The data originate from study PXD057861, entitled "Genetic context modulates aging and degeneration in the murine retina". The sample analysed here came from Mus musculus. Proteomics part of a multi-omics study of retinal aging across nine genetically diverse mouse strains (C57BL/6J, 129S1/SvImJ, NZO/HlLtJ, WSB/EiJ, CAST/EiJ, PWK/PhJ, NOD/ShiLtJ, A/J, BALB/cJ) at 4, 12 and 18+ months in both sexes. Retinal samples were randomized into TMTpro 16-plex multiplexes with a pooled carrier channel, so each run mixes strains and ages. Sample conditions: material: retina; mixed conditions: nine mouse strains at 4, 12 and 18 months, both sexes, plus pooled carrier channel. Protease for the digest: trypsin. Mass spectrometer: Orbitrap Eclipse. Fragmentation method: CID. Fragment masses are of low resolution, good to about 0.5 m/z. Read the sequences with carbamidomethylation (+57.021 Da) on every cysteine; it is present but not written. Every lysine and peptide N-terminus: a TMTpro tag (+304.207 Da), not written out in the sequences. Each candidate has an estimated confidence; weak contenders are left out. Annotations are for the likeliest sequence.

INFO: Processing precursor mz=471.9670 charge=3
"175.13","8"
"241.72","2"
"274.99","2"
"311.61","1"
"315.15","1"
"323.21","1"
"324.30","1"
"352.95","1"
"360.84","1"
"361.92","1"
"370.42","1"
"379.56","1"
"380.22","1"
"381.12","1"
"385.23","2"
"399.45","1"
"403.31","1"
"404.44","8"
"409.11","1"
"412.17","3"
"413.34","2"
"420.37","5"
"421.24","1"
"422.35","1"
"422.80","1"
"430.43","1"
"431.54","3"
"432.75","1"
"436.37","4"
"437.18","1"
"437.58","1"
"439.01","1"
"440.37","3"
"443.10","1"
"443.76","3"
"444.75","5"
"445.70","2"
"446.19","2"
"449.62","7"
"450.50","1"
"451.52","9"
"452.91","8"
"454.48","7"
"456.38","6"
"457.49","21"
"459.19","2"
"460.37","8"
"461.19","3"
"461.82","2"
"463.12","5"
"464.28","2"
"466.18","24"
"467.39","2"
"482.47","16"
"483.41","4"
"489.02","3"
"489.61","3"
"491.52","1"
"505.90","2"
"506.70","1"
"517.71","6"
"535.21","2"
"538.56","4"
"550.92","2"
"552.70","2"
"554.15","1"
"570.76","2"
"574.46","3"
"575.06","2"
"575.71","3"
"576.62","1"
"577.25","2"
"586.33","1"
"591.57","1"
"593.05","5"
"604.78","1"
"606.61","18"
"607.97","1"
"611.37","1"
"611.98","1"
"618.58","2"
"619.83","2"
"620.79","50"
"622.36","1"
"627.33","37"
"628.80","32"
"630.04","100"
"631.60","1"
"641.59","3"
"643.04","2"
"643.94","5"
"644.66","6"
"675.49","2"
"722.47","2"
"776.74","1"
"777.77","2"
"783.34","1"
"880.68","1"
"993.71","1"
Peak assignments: 175.13 = y1, 482.47 = y4, 449.62 = y8++, 505.90 = y9++, 404.44 = b1, 574.46 = b3, 675.49 = b4, 620.79 = b9++, 466.18 = prec-H2O+++, 483.41 = y4 isotope
Ranked matches:
* VIGTTRPPLR - 99%
Chemical formula: C57[13C]7H113N17[15N]2O16
Intensity explained: 23%
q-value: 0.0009
Organism: Mus musculus
Precursor neutral mass: 1412.879 Da
Stretches of unproven order: T5-R6, P7-L9